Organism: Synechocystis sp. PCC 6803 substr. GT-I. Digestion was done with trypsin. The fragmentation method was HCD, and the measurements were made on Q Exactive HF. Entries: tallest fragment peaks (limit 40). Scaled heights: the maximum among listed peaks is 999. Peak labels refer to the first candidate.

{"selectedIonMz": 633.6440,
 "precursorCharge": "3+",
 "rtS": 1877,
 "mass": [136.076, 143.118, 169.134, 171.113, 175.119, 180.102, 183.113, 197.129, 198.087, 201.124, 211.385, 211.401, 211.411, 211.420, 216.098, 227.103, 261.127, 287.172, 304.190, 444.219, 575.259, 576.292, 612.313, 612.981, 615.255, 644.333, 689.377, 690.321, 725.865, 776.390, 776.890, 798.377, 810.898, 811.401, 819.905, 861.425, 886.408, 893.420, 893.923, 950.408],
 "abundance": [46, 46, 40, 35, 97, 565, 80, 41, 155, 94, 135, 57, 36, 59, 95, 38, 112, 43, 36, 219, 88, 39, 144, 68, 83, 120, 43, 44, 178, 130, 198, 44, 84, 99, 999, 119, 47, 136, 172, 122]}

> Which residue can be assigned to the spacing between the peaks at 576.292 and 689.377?
Subtraction gives 113.085, which matches the residue mass of leucine or isoleucine (L/I) (113.084).

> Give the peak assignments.
ion	m/z
y1 +R	175.12
y4 +C[Carbamidomethyl]IQ	576.29
y5 +I	689.38
y11²⁺	644.33
y12²⁺ +Y	725.87
y13²⁺ +T	776.39
y14²⁺ +S	819.91
y15²⁺ +M[Oxidation]	893.42
b2 +LM[Oxidation]	261.13
y14-H2O²⁺	810.90
y15-CH4SO²⁺	861.43
b2-CH4SO	197.13
precursor-CH4SO³⁺	612.31
Imm-Y	136.08
y13²⁺ iso1	776.89
y14-H2O²⁺ iso1	811.40
y15²⁺ iso1	893.92

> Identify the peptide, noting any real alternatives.
- LM[Oxidation]STYGDRGNVIC[Carbamidomethyl]IQR (firm, 99%)

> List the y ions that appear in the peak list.
y1, y4, y5, y11, y12, y13, y14 and y15.

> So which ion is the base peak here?
mz=819.905; ion=y14²⁺; description=the last 14 residues (STYGDRGNVICIQR), charge 2+